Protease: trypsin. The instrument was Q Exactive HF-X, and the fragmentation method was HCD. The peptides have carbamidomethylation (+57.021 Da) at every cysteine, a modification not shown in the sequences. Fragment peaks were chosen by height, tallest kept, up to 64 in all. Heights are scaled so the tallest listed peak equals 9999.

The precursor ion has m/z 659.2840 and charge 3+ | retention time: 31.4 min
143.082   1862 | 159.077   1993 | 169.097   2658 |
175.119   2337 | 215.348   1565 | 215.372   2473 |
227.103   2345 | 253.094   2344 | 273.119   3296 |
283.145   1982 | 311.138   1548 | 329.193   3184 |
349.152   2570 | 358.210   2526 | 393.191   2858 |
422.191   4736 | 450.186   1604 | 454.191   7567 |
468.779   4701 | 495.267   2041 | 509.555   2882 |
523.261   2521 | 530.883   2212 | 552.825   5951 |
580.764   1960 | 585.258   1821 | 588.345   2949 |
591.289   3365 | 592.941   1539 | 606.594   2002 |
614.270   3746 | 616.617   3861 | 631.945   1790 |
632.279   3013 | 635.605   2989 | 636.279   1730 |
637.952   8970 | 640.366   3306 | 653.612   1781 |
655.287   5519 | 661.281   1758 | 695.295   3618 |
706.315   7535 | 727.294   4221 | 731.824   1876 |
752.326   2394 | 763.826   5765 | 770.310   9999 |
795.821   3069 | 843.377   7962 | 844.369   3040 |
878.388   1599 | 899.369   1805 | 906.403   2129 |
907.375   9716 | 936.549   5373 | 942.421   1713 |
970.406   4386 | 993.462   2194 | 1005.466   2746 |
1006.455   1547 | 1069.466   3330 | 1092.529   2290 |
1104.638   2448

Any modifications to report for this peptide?
Yes, the peptide carries oxidation on M9 and oxidation on M16.

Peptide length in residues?
It has 18 residues.

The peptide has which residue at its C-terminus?
It is arginine (R).

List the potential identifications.
1) ASGGLHNDM(ox)AVHDFDM(ox)AR (confident)

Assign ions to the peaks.
159.077 -> b2; 175.119 -> y1; 273.119 -> b4; 329.193 -> y3-CH4SO; 393.191 -> y3; 422.191 -> y7-CH4SO²⁺; 450.186 -> b9²⁺; 454.191 -> y7²⁺; 495.267 -> a6; 523.261 -> b6; 591.289 -> y5-CH4SO; 606.594 -> y16³⁺; 635.605 -> y17³⁺; 637.952 -> precursor-CH4SO³⁺; 653.612 -> precursor-NH3³⁺; 655.287 -> y5; 661.281 -> b13²⁺; 695.295 -> y12-CH4SO²⁺; 706.315 -> y6-CH4SO; 727.294 -> y12²⁺; 752.326 -> b8; 763.826 -> y13-CH4SO²⁺; 770.310 -> y6; 795.821 -> y13²⁺; 843.377 -> y14-H2O²⁺; 899.369 -> b9; 906.403 -> b10-CH4SO; 907.375 -> y7; 970.406 -> b10; 1006.455 -> y8; 1069.466 -> b11